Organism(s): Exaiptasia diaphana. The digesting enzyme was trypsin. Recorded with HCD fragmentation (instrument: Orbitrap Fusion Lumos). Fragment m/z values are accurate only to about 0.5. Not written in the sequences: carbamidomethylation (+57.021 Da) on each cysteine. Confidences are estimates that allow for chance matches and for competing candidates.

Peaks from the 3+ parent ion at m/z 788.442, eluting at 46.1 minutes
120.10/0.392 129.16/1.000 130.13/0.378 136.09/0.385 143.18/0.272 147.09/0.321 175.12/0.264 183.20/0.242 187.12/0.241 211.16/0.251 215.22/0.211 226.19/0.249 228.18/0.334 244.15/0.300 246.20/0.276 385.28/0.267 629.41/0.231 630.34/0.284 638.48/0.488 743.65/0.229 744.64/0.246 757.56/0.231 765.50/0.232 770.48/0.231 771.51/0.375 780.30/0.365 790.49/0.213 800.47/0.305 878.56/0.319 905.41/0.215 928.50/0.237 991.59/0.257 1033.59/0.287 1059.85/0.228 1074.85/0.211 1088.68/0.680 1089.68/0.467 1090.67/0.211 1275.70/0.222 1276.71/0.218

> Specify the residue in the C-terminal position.
K (lysine).

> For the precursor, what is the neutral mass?
A neutral mass of 2362.304 Da follows from (m/z − 1.00728) × 3.

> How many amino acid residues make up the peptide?
Peptide length = 19 residues.

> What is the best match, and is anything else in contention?
LDRPFKFENKPLIVQYEVK
Match confidence: 99%

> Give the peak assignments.
mz,ion
120.10,F immonium
129.16,y1-H2O
136.09,Y immonium
147.09,y1
211.16,b2-H2O
228.18,y2-H2O
246.20,y2
385.28,b3
629.41,b5
638.48,b10 2+
743.65,b12 2+
757.56,b6
765.50,y6
878.56,y7
991.59,y8
1033.59,b8
1059.85,b17 2+
1088.68,y9
1089.68,y9 iso1
1275.70,b10
1276.71,b10 iso1

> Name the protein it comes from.
Calnexin (A0A913YSJ0), residues 149 to 167.

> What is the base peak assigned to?
Identity of m/z 129.16: y1-H2O - the last residue (K), charge 1+ after loss of water.